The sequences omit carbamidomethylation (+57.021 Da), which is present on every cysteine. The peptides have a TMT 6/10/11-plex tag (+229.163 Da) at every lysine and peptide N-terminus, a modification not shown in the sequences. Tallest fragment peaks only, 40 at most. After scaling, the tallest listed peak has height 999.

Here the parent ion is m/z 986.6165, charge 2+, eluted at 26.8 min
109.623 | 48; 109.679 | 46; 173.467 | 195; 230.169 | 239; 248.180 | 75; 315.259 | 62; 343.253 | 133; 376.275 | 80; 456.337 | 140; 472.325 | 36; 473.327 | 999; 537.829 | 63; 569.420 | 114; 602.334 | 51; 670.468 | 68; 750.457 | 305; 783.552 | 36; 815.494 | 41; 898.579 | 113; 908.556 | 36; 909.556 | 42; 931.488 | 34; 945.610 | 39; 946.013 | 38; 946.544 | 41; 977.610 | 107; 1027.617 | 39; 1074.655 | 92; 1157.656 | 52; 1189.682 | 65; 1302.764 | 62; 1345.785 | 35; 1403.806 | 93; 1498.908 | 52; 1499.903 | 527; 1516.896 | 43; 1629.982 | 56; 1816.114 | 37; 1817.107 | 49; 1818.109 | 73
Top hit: ILLTLDEKDPK, probability 99%
PTMs: only the fixed ones
Share of listed intensity explained: 80%
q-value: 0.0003
Neutral mass: 1971.218 Da
Explained peaks: 376.275 (y(1)), 473.327 (y(2)), 945.610 (y(4)), 1074.655 (y(5)), 537.829 (y(5)++), 1189.682 (y(6)), 1302.764 (y(7)), 1403.806 (y(8)), 1516.896 (y(9)), 1629.982 (y(10)), 815.494 (y(10)++), 343.253 (b(1)), 456.337 (b(2)), 569.420 (b(3)), 670.468 (b(4)), 783.552 (b(5)), 898.579 (b(6)), 1027.617 (b(7)), 1499.903 (b(9)), 750.457 (b(9)++), 315.259 (a(1)), 977.610 (parent-H2O++), 602.334 (internal DEK), 230.169 (tag ion)

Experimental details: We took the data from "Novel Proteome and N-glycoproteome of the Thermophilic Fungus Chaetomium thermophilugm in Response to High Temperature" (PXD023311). The sample was sourced from Thermochaetoides thermophila. Sample details: strain: CGMCC 3.17990; material: mycelium; medium: CCM medium; time: 3 days growth; temperature: 30, 50 and 55 °C mixed in one TMT set; fraction: 7. Digestion of the proteins employed trypsin. Instrument and fragmentation method: Q Exactive Plus, HCD.